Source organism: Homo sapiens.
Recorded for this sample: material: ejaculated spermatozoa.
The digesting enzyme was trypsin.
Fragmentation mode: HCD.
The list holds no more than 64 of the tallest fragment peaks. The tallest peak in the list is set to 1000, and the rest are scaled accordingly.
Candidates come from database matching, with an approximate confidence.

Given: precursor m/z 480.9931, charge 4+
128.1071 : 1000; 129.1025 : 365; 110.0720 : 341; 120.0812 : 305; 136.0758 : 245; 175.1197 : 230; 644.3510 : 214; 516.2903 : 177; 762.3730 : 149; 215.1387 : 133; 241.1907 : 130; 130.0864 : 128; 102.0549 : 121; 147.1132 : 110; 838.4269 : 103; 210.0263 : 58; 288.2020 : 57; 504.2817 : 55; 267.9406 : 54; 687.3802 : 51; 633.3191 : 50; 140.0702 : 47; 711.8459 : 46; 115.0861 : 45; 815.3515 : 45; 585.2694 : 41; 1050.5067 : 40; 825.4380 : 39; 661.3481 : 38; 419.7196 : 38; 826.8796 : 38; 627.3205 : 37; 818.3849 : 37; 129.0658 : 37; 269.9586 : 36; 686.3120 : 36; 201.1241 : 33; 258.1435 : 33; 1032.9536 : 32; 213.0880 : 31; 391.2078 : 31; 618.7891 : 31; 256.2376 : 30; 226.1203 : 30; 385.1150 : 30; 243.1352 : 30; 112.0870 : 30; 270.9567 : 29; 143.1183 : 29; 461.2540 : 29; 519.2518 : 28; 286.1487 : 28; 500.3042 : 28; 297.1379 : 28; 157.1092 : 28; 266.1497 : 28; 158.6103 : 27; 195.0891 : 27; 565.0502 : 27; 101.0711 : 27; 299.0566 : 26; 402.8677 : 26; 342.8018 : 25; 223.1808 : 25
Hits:
* [Acetyl]-LLETTDRPDGHQNNLR (prob. 99%)
Elemental formula: C79H129N27O29
Monoisotopic mass: 1919.9450 Da
Precursor error: -0.9 ppm
Bonds covered: 11 of 15
Protein: Importin subunit beta-1 (KPNB1, Q14974)
Protein's organism: Homo sapiens
Ions assigned:
101.0711,imm(Q)
102.0549,imm(E)
110.0720,imm(H)
112.0870,imm(R-17)
128.1071,a1
157.1092,y1-18
175.1197,y1
195.0891,internal-GH
213.0880,internal-PD
215.1387,internal-LE-28
241.1907,a2
243.1352,internal-LE
288.2020,y2
391.2078,y6(2+)
402.8677,y10(3+)
419.7196,y7(2+)
516.2903,y4
627.3205,y5-17
644.3510,y5
711.8459,y12(2+)
762.3730,y13(2+)
818.3849,y14-17(2+)
826.8796,y14(2+)
838.4269,y7
1050.5067,y9